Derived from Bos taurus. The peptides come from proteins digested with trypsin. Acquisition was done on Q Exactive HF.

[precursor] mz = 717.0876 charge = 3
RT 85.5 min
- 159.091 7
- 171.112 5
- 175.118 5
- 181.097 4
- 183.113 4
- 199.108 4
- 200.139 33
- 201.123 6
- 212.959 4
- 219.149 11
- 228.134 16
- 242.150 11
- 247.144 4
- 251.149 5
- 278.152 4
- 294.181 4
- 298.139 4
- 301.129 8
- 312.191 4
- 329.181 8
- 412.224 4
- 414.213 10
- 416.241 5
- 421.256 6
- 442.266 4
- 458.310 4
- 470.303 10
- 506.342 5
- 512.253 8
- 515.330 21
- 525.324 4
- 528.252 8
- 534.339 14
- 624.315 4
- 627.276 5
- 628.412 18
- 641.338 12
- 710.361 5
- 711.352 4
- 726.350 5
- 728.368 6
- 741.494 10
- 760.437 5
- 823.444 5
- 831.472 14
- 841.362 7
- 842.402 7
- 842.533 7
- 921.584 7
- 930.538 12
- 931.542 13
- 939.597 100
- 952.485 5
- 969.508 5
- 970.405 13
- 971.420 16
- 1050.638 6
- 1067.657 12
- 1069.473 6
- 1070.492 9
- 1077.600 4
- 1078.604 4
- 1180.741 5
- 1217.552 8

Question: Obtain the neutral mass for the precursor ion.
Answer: 2148.241 Da, calculated as (m/z − 1.00728) × 3.

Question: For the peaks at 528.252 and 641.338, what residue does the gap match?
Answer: The interval measures 113.086 and matches leucine or isoleucine (L/I), residue mass 113.084.

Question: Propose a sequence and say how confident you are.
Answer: NIWNISLQLQPTLIGGILR
Assignment confidence: 0.99

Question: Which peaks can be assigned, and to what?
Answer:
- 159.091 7 W immonium
- 171.112 5 int(IG)
- 175.118 5 y1
- 181.097 4 int(PT-H2O)
- 183.113 4 int(IS-H2O)
- 199.108 4 int(PT)
- 200.139 33 a2
- 201.123 6 int(IS)
- 212.959 4 ?
- 219.149 11 ?
- 228.134 16 b2
- 242.150 11 int(LQ)
- 247.144 4 ?
- 251.149 5 ?
- 278.152 4 ?
- 294.181 4 int(PTL-H2O)
- 298.139 4 ?
- 301.129 8 int(WN)
- 312.191 4 int(PTL)
- 329.181 8 int(SLQ)
- 412.224 4 ?
- 414.213 10 b3
- 416.241 5 ?
- 421.256 6 ?
- 442.266 4 int(ISLQ)
- 458.310 4 y4
- 470.303 10 y9++
- 506.342 5 ?
- 512.253 8 ?
- 515.330 21 y5
- 525.324 4 y10-H2O++
- 528.252 8 b4
- 534.339 14 y10++
- 624.315 4 b5-NH3
- 627.276 5 ?
- 628.412 18 y6
- 641.338 12 b5
- 710.361 5 b6-H2O
- 711.352 4 b6-NH3
- 726.350 5 ?
- 728.368 6 b6
- 741.494 10 y7
- 760.437 5 ?
- 823.444 5 b7-H2O
- 831.472 14 ?
- 841.362 7 ?
- 842.402 7 ?
- 842.533 7 y8
- 921.584 7 y9-H2O
- 930.538 12 ?
- 931.542 13 ?
- 939.597 100 y9
- 952.485 5 b8-NH3
- 969.508 5 b8
- 970.405 13 ?
- 971.420 16 ?
- 1050.638 6 y10-NH3
- 1067.657 12 y10
- 1069.473 6 ?
- 1070.492 9 ?
- 1077.600 4 ?
- 1078.604 4 ?
- 1180.741 5 y11
- 1217.552 8 ?

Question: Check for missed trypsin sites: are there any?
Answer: None.

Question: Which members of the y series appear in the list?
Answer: y1, y4, y5, y6, y7, y8, y9, y10 and y11.

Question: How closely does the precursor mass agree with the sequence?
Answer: -0.4 ppm, based on a calculated m/z of 717.0879.